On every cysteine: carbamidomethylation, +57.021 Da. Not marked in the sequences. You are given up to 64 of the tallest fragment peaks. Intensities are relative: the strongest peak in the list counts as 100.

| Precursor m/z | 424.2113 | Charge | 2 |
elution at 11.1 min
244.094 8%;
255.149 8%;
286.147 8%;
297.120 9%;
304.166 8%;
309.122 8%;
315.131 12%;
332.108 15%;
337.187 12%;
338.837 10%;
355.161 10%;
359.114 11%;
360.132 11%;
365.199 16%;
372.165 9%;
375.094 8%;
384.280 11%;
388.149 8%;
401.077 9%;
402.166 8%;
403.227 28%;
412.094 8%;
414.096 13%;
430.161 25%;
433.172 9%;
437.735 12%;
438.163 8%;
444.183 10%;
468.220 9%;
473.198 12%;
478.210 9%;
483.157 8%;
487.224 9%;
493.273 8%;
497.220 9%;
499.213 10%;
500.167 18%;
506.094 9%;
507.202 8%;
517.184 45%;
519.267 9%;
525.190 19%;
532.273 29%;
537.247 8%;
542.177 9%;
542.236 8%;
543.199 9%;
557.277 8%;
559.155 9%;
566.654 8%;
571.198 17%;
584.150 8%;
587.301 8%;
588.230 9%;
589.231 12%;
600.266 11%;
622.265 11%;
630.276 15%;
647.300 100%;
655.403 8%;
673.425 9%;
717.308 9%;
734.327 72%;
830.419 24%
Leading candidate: LSDENAAK
How sure: secure, 99%
Elemental formula: C34H58N10O15; Calculated mass: 846.4083 Da; Matched intensity: 32%; Bond coverage: 5 of 7; Source protein: Thiol:disulfide interchange protein dsbA (CCNA_00379, A0A0H3C562); Protein's organism: Caulobacter vibrioides; Neutral mass: 846.408 Da
Peak identities:
ion	m/z
int(ENA-H2O)	297.120
int(ENA)	315.131
int(SDE)	332.108
y4	403.227
y5	532.273
b6	630.276
y6	647.300
y7-NH3	717.308
y7	734.327

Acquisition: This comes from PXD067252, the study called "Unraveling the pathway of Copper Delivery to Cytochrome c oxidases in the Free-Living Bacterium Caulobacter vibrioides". Sample origin: Caulobacter vibrioides NA1000. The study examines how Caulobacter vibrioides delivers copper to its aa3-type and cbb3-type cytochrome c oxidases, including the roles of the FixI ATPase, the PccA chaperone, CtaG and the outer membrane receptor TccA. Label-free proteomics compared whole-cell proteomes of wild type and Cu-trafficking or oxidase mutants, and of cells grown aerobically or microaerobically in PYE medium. Recorded for this sample: strain: NA1000; material: whole cells. The peptides result from digestion with trypsin. Instrument | timsTOF Pro.